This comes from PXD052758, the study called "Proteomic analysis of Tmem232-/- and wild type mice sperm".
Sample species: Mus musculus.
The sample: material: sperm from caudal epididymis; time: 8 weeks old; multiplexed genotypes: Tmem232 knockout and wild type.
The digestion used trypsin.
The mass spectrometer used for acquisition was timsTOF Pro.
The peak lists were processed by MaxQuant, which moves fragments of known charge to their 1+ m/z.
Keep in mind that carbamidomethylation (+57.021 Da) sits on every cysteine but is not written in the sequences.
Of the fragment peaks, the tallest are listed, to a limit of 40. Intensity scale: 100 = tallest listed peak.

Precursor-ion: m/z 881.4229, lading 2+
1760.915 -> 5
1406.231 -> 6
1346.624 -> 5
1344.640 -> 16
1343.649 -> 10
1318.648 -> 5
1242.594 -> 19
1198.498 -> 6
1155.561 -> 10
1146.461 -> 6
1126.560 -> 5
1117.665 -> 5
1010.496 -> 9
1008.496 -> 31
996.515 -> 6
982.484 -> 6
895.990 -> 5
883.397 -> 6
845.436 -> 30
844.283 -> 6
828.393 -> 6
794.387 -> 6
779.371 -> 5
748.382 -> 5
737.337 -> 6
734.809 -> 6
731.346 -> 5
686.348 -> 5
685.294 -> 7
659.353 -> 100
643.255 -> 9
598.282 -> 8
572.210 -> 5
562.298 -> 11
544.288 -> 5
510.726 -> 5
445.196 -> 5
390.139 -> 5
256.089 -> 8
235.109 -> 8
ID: GDFVTSFYWPWQTK [99%]
PTMs: none
Molecular formula: C87H112N18O22
Precursor error: +6.5 ppm
Intensity explained: 57%
Backbone bonds with an ion: 7 of 13
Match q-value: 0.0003
Ions assigned:
235.11 SF internal
544.29 y4-H2O+
562.30 y4+
598.28 WPWQ internal
659.35 y5+
828.39 y6-NH3+
845.44 y6+
1008.50 y7+
1155.56 y8+
1242.59 y9+
1343.65 y10+